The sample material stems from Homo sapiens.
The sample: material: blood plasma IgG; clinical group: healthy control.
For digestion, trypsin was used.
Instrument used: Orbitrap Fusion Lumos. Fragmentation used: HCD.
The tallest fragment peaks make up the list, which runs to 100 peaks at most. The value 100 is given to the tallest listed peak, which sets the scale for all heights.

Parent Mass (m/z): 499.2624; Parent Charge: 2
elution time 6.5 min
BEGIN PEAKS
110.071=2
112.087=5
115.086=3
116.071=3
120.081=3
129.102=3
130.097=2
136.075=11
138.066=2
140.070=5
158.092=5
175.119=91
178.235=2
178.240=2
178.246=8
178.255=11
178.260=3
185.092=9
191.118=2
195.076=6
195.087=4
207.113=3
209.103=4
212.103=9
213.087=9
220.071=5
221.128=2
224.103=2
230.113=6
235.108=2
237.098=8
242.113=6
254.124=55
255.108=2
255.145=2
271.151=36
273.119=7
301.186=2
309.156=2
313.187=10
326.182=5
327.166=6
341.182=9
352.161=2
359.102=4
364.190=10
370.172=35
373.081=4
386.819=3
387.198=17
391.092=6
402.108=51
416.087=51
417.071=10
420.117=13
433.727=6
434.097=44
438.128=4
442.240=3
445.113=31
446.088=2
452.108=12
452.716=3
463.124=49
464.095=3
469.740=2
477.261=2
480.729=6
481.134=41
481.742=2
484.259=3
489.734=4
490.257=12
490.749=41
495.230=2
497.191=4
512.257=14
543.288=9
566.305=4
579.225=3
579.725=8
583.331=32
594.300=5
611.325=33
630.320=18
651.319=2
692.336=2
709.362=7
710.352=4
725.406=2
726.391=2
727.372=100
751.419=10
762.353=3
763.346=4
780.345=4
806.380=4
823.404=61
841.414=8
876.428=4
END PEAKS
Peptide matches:
  NRPSGVPDR (confident)
Modified residues: none | Precursor error: +0.2 ppm | Matched intensity: 54% | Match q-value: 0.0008 | Measured neutral mass: 996.510 Da | Residues whose order the peaks leave open: P7-D8
Annotated peaks: 727.37 = y7 | 175.12 = y1 | 823.40 = b8 | 254.12 = b2-NH3 | 490.75 = parent-NH3++ | 271.15 = b2 | 370.17 = y3-NH3 | 611.33 = b6 | 583.33 = a6 | 630.32 = y6 | 387.20 = y3 | 512.26 = b5 | 490.26 = parent-H2O++ | 364.19 = y7++ | 185.09 = internal PS | 543.29 = y5 | 213.09 = internal PD | 341.18 = internal PSGV | 273.12 = y2-NH3 | 709.36 = y7-H2O | 433.73 = y8-NH3++ | 242.11 = internal PSG | 158.09 = y1-NH3 | 112.09 = immonium R-NH3 | 594.30 = b6-NH3 | 710.35 = y7-NH3 | 806.38 = b8-NH3 | 484.26 = a5 | 442.24 = y8++ | 495.23 = b5-NH3 | 224.10 = internal PSG-H2O